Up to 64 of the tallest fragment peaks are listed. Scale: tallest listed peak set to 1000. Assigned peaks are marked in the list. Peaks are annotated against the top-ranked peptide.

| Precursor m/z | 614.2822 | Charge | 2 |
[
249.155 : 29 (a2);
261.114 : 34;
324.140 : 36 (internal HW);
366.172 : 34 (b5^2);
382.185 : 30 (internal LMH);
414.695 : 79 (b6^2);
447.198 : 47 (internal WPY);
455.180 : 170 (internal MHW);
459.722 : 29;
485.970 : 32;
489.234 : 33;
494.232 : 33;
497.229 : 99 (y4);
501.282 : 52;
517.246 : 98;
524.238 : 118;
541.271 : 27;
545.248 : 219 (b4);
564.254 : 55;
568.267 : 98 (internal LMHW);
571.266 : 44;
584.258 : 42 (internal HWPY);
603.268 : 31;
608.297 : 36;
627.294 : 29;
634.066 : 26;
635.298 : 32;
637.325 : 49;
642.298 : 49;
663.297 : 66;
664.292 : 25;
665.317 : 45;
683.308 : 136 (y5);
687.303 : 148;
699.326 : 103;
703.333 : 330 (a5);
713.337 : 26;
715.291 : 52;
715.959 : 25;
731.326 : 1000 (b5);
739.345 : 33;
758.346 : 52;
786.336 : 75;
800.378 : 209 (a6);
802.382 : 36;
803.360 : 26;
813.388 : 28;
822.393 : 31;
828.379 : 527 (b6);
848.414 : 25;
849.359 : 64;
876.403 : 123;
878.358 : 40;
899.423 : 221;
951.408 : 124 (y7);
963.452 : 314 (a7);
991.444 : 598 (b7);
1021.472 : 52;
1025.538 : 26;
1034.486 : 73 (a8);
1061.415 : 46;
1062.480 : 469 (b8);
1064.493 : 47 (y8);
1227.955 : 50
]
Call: YLMHWPYAF, 0.99
Modifications: none
Chemical formula: C63H78N12O12S
Calculated monoisotopic mass: 1226.5583 Da
Precursor error: -6.9 ppm
Backbone bonds with an ion: 7 of 8
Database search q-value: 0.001
Protein's organism: Homo sapiens
Order not shown by the fragments: M3-H4

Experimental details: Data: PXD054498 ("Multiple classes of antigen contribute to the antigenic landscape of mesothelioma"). Organism: Homo sapiens. The sample: material: pleural effusion cells; clinical group: epithelioid malignant pleural mesothelioma; extract: HLA class I peptides (W6/32 immunoprecipitation). Prep note: protease digestion skipped. Instrument | Bruker Daltonics timsTOF series.